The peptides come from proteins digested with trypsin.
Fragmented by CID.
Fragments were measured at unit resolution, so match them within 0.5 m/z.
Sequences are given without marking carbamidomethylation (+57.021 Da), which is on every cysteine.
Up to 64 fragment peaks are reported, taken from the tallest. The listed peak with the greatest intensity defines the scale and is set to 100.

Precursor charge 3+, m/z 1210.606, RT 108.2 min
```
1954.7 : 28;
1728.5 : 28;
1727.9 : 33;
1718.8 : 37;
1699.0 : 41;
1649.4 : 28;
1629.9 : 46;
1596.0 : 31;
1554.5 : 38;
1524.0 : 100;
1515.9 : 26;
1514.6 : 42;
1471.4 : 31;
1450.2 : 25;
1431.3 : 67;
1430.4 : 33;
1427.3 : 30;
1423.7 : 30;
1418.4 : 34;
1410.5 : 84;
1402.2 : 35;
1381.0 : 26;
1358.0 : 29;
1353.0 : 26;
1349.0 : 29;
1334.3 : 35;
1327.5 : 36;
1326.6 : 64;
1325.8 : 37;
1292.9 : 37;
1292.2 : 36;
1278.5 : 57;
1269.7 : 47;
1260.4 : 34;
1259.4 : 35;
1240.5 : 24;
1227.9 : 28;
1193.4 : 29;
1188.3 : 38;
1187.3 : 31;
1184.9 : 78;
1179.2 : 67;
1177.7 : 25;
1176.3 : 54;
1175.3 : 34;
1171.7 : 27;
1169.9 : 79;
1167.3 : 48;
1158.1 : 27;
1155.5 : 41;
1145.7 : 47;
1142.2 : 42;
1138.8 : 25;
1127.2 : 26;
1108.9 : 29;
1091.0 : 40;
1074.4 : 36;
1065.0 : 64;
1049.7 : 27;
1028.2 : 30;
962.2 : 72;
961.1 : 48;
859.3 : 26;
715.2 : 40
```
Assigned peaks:
y(30)++ 1524.0
y(20)++ 1065.0
b(25)++ 1278.5
b(25)-H2O++ 1269.7
b(29)++ 1514.6
y(7) 715.2
y(10) 1074.4
y(27)++ 1402.2
y(21)++ 1108.9
b(34)++ 1728.5
b(24)++ 1227.9
Possible peptides: {"YFVSSGSVTVNADSSVQ[Deamidated]LLAEEAVTLDMLDLGAAR": "outside chance, 30%", "YFVSSGSVTVN[Deamidated]ADSSVQLLAEEAVTLDMLDLGAAR": "outside chance, 5%"}
Same sequence; the site is what is uncertain.
Measured neutral mass: 3628.796 Da